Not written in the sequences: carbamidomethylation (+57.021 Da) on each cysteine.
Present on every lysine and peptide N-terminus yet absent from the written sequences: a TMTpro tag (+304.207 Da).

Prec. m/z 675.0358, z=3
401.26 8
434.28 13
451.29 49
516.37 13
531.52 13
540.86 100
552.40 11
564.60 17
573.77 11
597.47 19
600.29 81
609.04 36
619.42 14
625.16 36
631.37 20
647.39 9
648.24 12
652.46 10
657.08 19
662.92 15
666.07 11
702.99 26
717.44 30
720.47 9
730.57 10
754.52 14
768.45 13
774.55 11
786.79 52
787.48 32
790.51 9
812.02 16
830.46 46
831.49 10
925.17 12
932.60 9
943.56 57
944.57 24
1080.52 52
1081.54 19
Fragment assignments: y3 +IIR (401.26), y4 +D (516.37), y5 +N[Deamidated] (631.37), y6 +H (768.45), y9 +PSQ (1080.52), y9^2+ (540.86), y10^2+ +L (597.47), b1 +E (434.28), b3 +PW (717.44), b4 +L (830.46), b5 +L (943.56), b7^2+ +PS (564.60), b10^2+ +QHN[Deamidated] (754.52), b11^2+ +D (812.02), b13^2+ +II (925.17), b8-H2O^2+ (619.42), b4 isotope (831.49), b5 isotope (944.57), y9 isotope (1081.54)
Likeliest peptide: EPWLLPSQHN[Deamidated]DIIR (secure, 99%)
Molecular formula: C86[13C]7H144N22[15N]2O26
Intensity explained: 51%
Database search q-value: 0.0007
Protein match: Neutral alpha-glucosidase AB (GANAB, Q14697)
Neutral mass: 2022.086 Da
Order not shown by the fragments: P2-W3, P6-S7

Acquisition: The sample derives from Homo sapiens. The sample: material: retina (macular punch inferior to fovea); mixed in multiplex: post-mortem interval 12 h and 18 h, 7 donors; fraction: high pH fraction 23% acetonitrile. The proteins had been digested by trypsin. Spectra from Orbitrap Eclipse, fragmentation method CID. Expect fragment mass errors of up to 0.5 m/z.